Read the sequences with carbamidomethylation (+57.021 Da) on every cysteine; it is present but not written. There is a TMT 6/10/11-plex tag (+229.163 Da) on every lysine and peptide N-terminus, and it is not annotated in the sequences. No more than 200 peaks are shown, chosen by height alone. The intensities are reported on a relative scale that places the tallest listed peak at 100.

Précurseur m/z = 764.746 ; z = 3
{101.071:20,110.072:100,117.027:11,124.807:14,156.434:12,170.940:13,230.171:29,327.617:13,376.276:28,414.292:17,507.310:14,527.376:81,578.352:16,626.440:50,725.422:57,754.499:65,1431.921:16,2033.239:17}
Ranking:
1. ALLVQHESSNQMFAMK (firm)
PTMs: only the fixed ones; Molecular formula: C95[13C]8H168N24[15N]2O28S2; Calculated mass: 2291.2172 Da; Intensity explained: 83%; Cleavages seen: 8 of 15; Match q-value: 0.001; Source protein: Serine/threonine-protein kinase Nek3 (NEK3, P51956); Protein positions: 18-33; Order taken from the database: A1-L2, H6-M12
Fragment ions: 101.071 is Imm-Q | 110.072 is Imm-H | 230.171 is whole tag | 376.276 is y1 | 414.292 is b2 | 507.310 is y2 | 527.376 is b3 | 578.352 is y3 | 626.440 is b4 | 725.422 is y4 | 754.499 is b5

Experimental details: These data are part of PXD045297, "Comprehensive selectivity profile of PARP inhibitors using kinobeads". Derived from Homo sapiens. Kinobeads competition pull-down with PARP inhibitors (olaparib, talazoparib, niraparib) in a lysate mix of human cell lines and placenta, in a 9-point dose-response with TMT quantification. The aim is to find kinase off-targets of each inhibitor. Sample conditions: material: lysate mix of HEK293, K-562, HepG2 cells and placenta; method: kinobeads pull-down, TMT labelled. Peptides were produced with trypsin as the protease.